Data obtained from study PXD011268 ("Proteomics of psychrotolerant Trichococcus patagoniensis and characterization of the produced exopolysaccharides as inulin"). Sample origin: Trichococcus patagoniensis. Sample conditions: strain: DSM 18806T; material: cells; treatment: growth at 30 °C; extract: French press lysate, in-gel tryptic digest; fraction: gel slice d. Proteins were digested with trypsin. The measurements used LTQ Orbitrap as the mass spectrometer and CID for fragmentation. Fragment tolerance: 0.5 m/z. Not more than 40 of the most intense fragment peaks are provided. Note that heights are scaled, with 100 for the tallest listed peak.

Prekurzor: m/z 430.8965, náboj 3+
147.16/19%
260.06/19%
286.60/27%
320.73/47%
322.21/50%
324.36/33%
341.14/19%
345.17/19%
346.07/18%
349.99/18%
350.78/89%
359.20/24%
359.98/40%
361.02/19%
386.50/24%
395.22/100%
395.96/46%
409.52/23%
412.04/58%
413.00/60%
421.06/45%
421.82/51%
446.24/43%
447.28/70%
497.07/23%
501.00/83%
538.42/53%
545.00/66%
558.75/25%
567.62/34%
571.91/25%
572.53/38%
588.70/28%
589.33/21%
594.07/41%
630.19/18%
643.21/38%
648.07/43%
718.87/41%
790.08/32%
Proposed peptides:
1. GVGM(ox)TGEAAAGLIK	99%
Mods: oxidation on M4
Molecular formula: C54H95N15O19S
Monoisotopic mass: 1289.6649 Da
Precursor mass error: +2.1 ppm
Backbone bonds with an ion: 6 of 13
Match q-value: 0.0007
Source protein: V/A-type H+-transporting ATPase subunit K (C8U37_101250, A0A2T5IRF5)
Precursor neutral mass: 1289.668 Da
Order not shown by the fragments: G1-V2, G3-E7, A10-L12
Explained peaks: 147.16 y1, 260.06 y2, 501.00 y5, 286.60 y6^2, 643.21 y7, 322.21 y7^2, 567.62 y12^2, 648.07 b7, 324.36 b7^2, 359.98 b8^2, 790.08 b9, 395.96 b9^2, 572.53 b13^2, 412.04 y4-18, 558.75 y12-18^2, 386.50 y8^2 or b9-18^2